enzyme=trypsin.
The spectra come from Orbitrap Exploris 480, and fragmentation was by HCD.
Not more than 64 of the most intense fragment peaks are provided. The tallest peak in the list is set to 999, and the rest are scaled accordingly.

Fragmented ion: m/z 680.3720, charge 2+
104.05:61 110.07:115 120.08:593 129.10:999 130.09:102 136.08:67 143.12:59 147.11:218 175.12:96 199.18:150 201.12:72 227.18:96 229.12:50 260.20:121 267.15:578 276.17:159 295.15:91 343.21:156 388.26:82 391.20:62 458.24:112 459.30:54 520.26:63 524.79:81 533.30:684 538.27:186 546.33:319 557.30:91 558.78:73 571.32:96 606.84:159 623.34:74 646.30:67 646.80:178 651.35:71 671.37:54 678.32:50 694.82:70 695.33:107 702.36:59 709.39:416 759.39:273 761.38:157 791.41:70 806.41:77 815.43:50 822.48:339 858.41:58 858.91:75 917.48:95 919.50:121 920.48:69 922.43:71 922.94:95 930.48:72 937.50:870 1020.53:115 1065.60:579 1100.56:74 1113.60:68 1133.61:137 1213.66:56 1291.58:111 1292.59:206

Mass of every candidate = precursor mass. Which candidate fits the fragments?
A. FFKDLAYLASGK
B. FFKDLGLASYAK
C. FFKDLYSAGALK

C - FFKDLYSAGALK. Matched b and y fragment ions: 10 for A, 10 for B and 14 for C.

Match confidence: near certain
Peak labels: {"120.08": "immonium F", "129.10": "y1-H2O+", "130.09": "y1-NH3+", "136.08": "immonium Y", "147.11": "y1+", "201.12": "internal DL-CO", "229.12": "internal DL", "260.20": "y2+", "267.15": "a2+", "276.17": "internal FK", "295.15": "b2+", "388.26": "y4+", "391.20": "internal FKD", "520.26": "b4-H2O+", "524.79": "y10-NH3++", "533.30": "y10++", "538.27": "b4+", "546.33": "y6+", "606.84": "y11++", "651.35": "b5+", "671.37": "p-H2O++", "709.39": "y7+", "822.48": "y8+", "919.50": "y9-H2O+", "920.48": "y9-NH3+", "937.50": "y9+", "1065.60": "y10+", "1100.56": "b10+"}
Likely interfering peptide: TRIHDTEHWDPPATGAGIGMIDAPR, charge 4, m/z 679.33; its peaks: y1+ 175.12, y3+ 343.21, y4+ 458.24, y5+ 571.32, y6+ 702.36, y7+ 759.39, b10+ 1291.58